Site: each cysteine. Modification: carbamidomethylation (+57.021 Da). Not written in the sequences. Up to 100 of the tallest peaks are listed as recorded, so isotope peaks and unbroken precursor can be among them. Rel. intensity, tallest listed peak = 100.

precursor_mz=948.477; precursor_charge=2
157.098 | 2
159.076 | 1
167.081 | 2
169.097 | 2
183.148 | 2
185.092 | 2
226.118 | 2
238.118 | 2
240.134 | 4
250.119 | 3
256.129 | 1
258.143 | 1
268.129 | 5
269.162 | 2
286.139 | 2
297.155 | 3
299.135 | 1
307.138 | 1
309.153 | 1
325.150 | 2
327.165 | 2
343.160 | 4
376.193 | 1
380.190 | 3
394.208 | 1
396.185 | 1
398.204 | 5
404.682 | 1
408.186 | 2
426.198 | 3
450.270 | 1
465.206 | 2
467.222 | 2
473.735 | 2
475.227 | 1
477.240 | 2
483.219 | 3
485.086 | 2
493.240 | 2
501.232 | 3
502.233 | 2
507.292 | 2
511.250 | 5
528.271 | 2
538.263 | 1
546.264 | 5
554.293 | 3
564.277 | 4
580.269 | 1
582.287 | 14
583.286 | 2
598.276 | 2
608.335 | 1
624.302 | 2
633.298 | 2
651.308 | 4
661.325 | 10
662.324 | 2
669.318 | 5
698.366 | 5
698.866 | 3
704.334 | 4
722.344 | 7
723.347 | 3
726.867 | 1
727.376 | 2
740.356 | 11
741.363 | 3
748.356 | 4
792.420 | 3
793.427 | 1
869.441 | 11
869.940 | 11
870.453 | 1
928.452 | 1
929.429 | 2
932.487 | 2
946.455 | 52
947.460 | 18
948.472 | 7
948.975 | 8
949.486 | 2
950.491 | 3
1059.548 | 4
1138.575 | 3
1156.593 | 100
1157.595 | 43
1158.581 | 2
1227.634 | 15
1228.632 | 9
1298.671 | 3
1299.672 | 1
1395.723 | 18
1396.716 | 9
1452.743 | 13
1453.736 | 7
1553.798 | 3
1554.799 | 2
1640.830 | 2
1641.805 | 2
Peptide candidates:
#1 ASPSTGPAAPIPTSPSTSGGR	high
Chemical formula: C79H130N24O30
Share of listed intensity explained: 85%
Measured neutral mass: 1894.939 Da
Peptide ends: one end was not made by the enzyme
Stretches of unproven order: A1-S2, P12-T13, S18-R21
Peak assignments: 376.19 is y4, 477.24 is y5, 564.28 is y6, 661.33 is y7, 748.36 is y8, 946.46 is y10, 473.74 is y10²⁺, 1059.55 is y11, 1156.59 is y12, 1227.63 is y13, 1298.67 is y14, 1395.72 is y15, 698.37 is y15²⁺, 1452.74 is y16, 726.87 is y16²⁺, 1553.80 is y17, 1640.83 is y18, 869.44 is y19²⁺, 159.08 is b2, 256.13 is b3, 343.16 is b4, 501.23 is b6, 598.28 is b7, 669.32 is b8, 740.36 is b9, 950.49 is b11, 546.26 is y6-H2O, 928.45 is y10-H2O, 929.43 is y10-NH3, 1138.58 is y12-H2O, 238.12 is b3-H2O, 325.15 is b4-H2O, 426.20 is b5-H2O, 483.22 is b6-H2O, 580.27 is b7-H2O, 651.31 is b8-H2O, 722.34 is b9-H2O, 932.49 is b11-H2O, 948.47 is parent²⁺, 157.10 is int SP-CO, 167.08 is int SP-H2O, 169.10 is int PA, 185.09 is int SP, 226.12 is int GPA, 240.13 is int PAA, 268.13 is int PST-H2O, 286.14 is int PST, 297.16 is int GPAA, 327.17 is int TGPA, 450.27 is int PAAPI, 511.25 is int PSTGPA, 502.23 is b6+i, 662.32 is y7+i, 698.87 is y15²⁺+i, 723.35 is b9-H2O+i, 741.36 is b9+i, 869.94 is y19²⁺+i, 947.46 is y10+i, 948.98 is parent²⁺+i, 1157.60 is y12+i, 1228.63 is y13+i, 1299.67 is y14+i, 1396.72 is y15+i, 1453.74 is y16+i, 1554.80 is y17+i

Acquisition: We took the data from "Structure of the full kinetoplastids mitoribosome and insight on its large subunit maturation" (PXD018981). Species in the dataset: Leishmania tarentolae and Trypanosoma cruzi cruzi. The digestion used trypsin. Run on Q Exactive.